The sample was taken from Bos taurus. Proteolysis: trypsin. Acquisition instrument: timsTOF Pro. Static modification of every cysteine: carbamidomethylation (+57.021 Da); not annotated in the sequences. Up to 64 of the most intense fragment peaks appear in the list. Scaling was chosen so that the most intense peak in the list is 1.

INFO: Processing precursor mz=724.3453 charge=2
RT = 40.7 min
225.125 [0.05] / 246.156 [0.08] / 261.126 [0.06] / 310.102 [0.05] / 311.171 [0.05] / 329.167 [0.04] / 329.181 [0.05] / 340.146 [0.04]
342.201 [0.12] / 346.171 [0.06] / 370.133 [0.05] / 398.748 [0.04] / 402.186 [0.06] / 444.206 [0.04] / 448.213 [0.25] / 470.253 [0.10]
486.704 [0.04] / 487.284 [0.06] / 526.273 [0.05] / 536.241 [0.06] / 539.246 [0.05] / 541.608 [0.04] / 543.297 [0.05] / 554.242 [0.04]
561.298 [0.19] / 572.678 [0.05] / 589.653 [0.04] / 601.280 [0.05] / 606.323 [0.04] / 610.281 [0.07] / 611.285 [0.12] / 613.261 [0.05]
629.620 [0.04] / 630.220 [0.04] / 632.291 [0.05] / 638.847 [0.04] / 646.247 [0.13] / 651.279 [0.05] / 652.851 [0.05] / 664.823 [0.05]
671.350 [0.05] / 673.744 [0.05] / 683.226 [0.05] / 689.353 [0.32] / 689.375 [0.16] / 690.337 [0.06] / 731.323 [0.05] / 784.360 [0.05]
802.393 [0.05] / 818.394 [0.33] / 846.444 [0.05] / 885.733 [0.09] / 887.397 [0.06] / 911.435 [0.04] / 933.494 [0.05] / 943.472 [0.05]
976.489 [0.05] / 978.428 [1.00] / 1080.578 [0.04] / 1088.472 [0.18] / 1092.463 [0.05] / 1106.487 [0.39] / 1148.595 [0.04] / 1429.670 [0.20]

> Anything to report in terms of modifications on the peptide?
No, there is none to report.

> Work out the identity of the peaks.
y2+ 246.156, internal-QLS-H2O 311.171, internal-QLS 329.181, b3+ 342.201, internal-QLSD 444.206, y4+ 448.213, b4+ 470.253, y5+ 561.298, y10-H2O++ 601.280, y10++ 610.281, b5-NH3+ 613.261, y6-H2O+ 671.350, y6+ 689.353, y7+ 818.394, b7+ 887.397, y8+ 978.428, y9-H2O+ 1088.472, y9+ 1106.487

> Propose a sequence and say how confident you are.
LDIQCEQLSDAR (prob. 99%)

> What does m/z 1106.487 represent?
It is y9+ at m/z 1106.487: the last 9 residues (QCEQLSDAR), charge 1+.